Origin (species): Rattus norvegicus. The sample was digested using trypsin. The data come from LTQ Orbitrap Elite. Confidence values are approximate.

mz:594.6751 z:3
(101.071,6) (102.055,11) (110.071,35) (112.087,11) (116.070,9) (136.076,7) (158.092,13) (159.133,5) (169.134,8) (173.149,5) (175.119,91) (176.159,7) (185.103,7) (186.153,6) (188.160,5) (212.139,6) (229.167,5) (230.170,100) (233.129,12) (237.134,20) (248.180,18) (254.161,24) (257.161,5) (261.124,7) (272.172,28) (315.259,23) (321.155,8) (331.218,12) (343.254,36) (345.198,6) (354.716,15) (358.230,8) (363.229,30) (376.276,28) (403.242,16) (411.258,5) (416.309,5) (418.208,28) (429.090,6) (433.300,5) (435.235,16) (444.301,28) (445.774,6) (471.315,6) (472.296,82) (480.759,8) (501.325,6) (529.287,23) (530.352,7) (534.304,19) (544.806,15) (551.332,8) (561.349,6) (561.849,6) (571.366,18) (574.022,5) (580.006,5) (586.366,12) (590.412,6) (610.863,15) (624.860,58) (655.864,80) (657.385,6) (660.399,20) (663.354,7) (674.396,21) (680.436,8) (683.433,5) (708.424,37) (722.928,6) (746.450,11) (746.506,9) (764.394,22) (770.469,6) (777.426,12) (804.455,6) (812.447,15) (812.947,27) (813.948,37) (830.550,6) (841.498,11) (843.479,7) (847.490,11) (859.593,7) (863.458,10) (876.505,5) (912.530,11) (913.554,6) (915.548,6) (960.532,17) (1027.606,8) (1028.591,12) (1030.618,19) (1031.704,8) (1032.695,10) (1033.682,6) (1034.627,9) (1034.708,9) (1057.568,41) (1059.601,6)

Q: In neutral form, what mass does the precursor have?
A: By the relation M = (m/z − 1.00728) × 3, M is 1781.003 Da.

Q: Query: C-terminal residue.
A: R (arginine).

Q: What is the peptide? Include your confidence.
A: [+229.1629]-LEPRPPVTEVPYR
Certainty: near certain

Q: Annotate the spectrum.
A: 102.055 is E immonium | 112.087 is R-NH3 immonium | 136.076 is Y immonium | 158.092 is y1-NH3 | 175.119 is y1 | 230.170 is cleaved tag | 233.129 is int PY-CO | 254.161 is int PR | 261.124 is int PY | 315.259 is a1 | 321.155 is y2-NH3 | 343.254 is b1 | 354.716 is b4-NH3^2+ | 363.229 is b4^2+ | 403.242 is b5-NH3^2+ | 418.208 is y3-NH3 | 435.235 is y3 | 444.301 is a2 | 472.296 is b2 | 480.759 is y8^2+ | 529.287 is y9^2+ | 534.304 is y4 | 624.860 is b9^2+ | 655.864 is y11^2+ | 674.396 is b10^2+ | 708.424 is b4-NH3 | 722.928 is b11^2+ | 764.394 is y6 | 804.455 is b12^2+ | 863.458 is y7 | 1057.568 is y9

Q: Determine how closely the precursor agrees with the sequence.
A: The computed m/z is 594.6752; the error is therefore -0.2 ppm.

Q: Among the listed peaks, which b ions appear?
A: b1, b2, b4, b9, b10, b11 and b12.

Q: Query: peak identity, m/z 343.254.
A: The ion observed at m/z 343.254 is b1. It represents the first residue (L), charge 1+.